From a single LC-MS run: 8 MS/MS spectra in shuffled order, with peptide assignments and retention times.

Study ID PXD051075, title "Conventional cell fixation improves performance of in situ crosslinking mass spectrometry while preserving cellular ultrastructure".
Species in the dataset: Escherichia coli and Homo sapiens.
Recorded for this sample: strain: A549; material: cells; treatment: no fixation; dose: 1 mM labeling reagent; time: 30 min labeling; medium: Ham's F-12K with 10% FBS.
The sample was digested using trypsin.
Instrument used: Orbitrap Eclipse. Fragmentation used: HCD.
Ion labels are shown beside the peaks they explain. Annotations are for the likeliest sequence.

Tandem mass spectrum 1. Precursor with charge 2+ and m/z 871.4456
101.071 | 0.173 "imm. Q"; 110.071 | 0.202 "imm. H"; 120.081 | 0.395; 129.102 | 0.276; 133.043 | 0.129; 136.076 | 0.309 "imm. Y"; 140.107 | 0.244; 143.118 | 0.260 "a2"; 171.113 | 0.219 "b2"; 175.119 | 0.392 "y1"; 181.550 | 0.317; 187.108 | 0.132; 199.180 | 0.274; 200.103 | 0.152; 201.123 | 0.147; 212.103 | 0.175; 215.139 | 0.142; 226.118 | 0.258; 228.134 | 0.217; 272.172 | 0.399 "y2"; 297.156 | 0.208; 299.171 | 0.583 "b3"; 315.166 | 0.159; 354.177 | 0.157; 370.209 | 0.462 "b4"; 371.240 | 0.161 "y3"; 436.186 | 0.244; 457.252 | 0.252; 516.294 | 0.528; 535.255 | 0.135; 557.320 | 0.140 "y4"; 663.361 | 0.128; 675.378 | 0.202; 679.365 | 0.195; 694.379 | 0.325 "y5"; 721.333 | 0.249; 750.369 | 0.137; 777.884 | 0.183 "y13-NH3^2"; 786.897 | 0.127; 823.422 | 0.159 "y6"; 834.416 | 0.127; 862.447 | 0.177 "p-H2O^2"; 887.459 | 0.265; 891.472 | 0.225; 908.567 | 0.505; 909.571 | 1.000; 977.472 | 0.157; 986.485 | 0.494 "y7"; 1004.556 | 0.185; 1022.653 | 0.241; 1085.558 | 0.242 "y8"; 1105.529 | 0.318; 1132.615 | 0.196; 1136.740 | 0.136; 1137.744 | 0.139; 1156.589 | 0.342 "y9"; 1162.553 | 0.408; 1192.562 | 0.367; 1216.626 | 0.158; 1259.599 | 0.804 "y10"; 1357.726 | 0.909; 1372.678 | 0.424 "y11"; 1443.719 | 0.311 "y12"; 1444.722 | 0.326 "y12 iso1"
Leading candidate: AVQALCAVYEHWVPR (prob. 0.99)
RT: 128.0 min

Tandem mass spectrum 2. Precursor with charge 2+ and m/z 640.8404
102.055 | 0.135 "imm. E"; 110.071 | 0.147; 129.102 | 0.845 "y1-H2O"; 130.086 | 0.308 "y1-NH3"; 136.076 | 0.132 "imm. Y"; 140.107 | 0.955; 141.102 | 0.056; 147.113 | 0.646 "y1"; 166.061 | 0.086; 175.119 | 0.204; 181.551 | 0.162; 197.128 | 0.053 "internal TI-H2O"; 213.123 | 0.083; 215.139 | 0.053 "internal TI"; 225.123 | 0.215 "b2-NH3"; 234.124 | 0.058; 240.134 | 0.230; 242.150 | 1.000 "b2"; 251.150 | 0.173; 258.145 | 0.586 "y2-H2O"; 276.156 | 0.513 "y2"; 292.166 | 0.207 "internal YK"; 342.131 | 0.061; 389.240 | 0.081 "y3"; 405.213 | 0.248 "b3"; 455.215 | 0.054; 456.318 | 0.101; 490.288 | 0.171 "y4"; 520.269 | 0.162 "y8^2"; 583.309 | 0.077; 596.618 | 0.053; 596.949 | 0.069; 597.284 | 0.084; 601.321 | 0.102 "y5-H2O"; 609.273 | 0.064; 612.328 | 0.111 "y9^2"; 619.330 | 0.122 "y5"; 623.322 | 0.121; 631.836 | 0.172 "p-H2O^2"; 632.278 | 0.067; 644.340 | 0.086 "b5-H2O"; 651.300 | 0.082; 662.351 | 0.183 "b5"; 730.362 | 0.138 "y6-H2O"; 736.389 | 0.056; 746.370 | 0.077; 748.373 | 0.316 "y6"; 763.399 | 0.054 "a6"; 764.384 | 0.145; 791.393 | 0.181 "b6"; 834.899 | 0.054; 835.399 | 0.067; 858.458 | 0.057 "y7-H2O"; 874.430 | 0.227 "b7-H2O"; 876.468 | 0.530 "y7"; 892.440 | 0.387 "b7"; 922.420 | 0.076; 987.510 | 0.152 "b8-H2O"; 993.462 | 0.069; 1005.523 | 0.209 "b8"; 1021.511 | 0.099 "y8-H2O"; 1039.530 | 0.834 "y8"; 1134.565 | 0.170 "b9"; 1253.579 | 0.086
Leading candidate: GK(prop)YKEETIEK (prob. 0.90)
RT: 27.9 min

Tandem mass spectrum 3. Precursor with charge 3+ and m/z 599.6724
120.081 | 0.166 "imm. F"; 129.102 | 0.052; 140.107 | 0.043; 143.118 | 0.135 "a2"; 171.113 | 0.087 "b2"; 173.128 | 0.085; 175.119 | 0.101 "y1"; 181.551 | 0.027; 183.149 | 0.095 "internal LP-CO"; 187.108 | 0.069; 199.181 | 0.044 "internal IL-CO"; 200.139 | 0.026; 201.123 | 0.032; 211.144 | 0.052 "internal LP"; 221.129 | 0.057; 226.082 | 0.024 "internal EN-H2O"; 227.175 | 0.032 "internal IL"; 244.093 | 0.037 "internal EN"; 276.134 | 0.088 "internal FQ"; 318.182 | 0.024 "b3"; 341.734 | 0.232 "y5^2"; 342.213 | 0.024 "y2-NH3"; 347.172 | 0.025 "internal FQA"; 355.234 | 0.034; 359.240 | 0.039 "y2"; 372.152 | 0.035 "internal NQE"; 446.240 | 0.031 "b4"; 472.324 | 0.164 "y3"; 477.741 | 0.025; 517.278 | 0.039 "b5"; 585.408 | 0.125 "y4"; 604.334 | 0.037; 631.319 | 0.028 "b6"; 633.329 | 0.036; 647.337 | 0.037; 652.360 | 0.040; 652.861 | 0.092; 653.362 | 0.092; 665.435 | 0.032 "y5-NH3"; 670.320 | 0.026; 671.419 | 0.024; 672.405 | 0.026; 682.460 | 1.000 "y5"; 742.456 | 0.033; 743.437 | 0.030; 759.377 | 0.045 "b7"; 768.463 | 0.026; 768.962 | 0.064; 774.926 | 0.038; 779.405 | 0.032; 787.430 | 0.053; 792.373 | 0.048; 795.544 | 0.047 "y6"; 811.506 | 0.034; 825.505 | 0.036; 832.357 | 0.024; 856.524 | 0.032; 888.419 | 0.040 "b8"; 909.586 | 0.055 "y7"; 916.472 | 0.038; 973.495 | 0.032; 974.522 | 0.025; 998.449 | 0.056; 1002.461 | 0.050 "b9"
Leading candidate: AVFQANQENLPILK(prop)R (prob. 0.90)
RT: 122.2 min

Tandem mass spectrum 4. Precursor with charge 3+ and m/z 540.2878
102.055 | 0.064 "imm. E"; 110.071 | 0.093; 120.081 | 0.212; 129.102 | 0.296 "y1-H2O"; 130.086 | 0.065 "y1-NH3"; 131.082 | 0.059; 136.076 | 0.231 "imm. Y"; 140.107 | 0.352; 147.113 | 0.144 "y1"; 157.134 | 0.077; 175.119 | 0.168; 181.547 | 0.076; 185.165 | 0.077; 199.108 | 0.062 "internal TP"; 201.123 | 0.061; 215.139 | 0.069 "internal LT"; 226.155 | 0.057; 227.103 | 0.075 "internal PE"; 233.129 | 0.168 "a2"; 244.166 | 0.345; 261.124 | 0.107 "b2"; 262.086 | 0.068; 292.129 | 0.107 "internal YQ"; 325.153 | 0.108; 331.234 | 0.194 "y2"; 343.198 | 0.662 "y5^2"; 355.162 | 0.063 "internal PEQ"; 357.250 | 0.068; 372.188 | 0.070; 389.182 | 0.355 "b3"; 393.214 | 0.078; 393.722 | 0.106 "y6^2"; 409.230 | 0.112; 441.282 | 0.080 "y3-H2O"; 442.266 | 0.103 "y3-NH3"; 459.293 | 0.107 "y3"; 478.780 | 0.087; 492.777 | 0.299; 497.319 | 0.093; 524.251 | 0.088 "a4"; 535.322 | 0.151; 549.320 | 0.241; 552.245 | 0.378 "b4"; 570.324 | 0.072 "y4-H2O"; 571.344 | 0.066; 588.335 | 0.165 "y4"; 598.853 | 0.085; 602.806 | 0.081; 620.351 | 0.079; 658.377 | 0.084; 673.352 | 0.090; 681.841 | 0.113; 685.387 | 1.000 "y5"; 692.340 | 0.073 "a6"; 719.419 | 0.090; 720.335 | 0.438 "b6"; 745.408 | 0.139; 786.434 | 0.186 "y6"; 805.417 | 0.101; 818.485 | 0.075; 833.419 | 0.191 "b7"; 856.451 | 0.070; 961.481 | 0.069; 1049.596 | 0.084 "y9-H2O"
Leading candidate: PYQYPALTPEQK(prop)K (prob. 0.90)
RT: 86.2 min

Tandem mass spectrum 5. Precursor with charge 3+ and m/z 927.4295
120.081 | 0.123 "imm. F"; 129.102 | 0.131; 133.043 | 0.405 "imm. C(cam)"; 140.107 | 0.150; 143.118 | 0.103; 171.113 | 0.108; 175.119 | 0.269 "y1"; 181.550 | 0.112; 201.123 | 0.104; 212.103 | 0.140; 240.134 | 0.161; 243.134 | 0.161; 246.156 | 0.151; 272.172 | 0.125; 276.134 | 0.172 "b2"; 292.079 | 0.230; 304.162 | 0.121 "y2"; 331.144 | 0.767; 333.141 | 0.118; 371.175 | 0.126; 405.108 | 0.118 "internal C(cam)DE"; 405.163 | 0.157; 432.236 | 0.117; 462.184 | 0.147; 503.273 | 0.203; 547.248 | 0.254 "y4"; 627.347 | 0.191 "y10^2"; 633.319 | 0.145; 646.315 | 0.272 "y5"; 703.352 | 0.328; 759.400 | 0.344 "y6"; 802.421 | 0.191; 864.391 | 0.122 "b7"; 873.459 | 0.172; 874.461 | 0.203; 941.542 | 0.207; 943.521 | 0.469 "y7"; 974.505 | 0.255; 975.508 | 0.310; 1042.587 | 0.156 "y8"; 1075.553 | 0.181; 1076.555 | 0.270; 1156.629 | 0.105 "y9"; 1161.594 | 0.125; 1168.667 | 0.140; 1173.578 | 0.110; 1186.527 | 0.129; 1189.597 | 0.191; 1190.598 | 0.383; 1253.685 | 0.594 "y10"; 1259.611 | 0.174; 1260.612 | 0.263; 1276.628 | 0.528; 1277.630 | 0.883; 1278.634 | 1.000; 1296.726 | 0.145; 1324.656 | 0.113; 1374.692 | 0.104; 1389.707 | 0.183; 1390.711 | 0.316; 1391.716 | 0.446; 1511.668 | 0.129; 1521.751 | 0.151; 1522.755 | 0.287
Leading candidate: FQMTQEVVC(cam)DEC(cam)PNVK(prop)LVNEER (prob. 0.90)
RT: 130.5 min

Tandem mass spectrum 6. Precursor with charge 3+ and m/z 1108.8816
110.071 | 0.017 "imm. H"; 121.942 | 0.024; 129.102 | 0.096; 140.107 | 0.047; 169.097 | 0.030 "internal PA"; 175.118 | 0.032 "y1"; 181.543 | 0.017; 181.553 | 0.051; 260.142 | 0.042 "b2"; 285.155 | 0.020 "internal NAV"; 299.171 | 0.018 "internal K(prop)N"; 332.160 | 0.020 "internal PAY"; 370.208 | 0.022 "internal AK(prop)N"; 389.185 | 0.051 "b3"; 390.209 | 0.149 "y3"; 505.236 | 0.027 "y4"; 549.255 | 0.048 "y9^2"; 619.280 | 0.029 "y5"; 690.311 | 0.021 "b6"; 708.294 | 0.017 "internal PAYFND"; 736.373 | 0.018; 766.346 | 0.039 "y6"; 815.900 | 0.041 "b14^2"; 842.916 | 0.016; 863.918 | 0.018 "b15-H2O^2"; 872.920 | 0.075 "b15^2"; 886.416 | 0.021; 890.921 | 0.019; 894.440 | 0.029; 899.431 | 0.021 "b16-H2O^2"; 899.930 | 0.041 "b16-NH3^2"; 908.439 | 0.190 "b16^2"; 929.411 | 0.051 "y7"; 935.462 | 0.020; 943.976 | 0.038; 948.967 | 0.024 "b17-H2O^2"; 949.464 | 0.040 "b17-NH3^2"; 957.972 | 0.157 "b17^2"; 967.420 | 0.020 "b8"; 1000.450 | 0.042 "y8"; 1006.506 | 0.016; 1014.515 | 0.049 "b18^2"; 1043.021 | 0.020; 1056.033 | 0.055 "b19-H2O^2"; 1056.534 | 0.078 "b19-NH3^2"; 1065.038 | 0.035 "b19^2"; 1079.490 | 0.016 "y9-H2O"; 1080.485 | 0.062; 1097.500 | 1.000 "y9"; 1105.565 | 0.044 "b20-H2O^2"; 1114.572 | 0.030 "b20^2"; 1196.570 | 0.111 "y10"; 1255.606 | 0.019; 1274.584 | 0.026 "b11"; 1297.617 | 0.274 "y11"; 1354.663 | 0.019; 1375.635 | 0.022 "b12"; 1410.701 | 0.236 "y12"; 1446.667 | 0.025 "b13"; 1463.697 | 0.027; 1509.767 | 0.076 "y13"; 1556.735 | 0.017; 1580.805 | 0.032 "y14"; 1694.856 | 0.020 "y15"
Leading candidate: MKETAENYLGHTAK(prop)NAVITVPAYFNDSQR (prob. 0.90)
RT: 134.4 min

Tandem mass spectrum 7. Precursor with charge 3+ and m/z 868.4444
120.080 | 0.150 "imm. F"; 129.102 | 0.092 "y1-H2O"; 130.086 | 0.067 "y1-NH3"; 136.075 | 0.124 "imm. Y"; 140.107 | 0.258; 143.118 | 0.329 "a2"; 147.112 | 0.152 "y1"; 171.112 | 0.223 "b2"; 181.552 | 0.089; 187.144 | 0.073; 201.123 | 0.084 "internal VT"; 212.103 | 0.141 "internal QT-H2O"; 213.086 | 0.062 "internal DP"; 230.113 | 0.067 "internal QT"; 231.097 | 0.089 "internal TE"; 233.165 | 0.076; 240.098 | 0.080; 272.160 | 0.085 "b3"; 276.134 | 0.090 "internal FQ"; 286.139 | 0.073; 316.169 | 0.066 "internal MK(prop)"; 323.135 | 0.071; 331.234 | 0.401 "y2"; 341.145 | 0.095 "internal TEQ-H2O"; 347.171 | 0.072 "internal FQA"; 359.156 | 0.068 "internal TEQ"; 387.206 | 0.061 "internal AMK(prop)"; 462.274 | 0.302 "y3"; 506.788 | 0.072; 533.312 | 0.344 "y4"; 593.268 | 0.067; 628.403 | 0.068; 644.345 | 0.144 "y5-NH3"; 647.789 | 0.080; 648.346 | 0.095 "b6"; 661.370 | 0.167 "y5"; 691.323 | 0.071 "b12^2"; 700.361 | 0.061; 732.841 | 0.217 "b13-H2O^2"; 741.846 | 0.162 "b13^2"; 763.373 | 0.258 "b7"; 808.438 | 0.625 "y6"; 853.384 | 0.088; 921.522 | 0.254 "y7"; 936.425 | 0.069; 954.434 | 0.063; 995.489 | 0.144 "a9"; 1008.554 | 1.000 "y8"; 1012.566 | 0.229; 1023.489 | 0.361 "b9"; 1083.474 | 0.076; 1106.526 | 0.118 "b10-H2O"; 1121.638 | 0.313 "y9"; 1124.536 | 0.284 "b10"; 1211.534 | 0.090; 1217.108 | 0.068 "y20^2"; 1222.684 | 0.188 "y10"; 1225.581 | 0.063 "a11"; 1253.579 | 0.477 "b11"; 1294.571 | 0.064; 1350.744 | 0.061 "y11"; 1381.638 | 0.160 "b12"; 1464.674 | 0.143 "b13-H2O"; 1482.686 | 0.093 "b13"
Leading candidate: AVTGYRDPYTEQTISLFQAMK(prop)K (prob. 0.90)
RT: 153.4 min

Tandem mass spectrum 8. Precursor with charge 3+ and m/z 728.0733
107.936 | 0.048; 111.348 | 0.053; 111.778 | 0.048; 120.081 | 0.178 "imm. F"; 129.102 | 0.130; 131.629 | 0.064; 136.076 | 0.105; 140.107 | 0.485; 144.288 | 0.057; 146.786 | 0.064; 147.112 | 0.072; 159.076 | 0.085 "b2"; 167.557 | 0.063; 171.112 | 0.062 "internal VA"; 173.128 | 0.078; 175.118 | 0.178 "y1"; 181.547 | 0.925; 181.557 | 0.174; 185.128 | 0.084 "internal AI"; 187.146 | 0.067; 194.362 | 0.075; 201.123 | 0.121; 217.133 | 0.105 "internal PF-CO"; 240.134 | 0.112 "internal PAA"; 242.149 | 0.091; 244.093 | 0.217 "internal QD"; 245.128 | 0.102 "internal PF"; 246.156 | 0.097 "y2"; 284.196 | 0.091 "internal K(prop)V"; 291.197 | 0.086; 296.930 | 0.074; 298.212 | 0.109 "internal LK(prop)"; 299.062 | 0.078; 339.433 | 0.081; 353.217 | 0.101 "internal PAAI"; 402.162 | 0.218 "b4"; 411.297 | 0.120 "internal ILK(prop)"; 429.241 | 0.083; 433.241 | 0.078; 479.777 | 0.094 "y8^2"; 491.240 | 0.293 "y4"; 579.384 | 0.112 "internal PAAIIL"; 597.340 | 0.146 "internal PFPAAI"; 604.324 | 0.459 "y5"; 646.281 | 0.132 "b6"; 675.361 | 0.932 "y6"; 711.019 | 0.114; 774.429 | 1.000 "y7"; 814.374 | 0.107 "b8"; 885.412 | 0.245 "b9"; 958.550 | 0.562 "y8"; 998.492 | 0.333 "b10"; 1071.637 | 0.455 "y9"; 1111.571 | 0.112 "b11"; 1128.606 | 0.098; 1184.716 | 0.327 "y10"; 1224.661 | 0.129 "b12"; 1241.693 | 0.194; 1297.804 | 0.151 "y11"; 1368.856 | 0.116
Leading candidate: ASQDPFPAAIILK(prop)VALNMAR (prob. 0.90)
RT: 221.6 min